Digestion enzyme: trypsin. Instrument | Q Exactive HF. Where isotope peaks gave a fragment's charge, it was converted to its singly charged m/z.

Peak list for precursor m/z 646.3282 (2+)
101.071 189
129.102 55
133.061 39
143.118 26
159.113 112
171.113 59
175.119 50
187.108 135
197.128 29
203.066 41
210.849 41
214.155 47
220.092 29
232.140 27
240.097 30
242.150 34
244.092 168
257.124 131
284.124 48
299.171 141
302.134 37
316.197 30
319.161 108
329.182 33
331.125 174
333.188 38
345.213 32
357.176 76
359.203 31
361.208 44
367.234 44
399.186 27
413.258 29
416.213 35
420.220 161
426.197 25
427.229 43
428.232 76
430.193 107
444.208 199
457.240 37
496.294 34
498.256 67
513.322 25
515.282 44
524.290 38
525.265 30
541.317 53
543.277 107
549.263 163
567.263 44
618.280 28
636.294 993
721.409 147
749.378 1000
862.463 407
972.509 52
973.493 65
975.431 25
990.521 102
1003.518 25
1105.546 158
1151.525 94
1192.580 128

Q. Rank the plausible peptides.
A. VSDQLISESTGR
Probability correct: 99%

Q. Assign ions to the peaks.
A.
101.071 → imm Q
159.113 → a2
175.119 → y1
187.108 → b2
203.066 → int(SD)
214.155 → int(QL-CO)
232.140 → y2
242.150 → int(QL)
244.092 → int(DQ)
284.124 → b3-H2O
302.134 → b3
331.125 → int(SDQ)
333.188 → y3
357.176 → int(DQL)
420.220 → y4
430.193 → b4
444.208 → int(SDQL)
515.282 → a5
525.265 → b5-H2O
543.277 → b5
549.263 → y5
618.280 → y6-H2O
636.294 → y6
749.378 → y7
862.463 → y8
972.509 → y9-H2O
973.493 → y9-NH3
990.521 → y9
1105.546 → y10
1192.580 → y11

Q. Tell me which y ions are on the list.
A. y1, y2, y3, y4, y5, y6, y7, y8, y9, y10 and y11.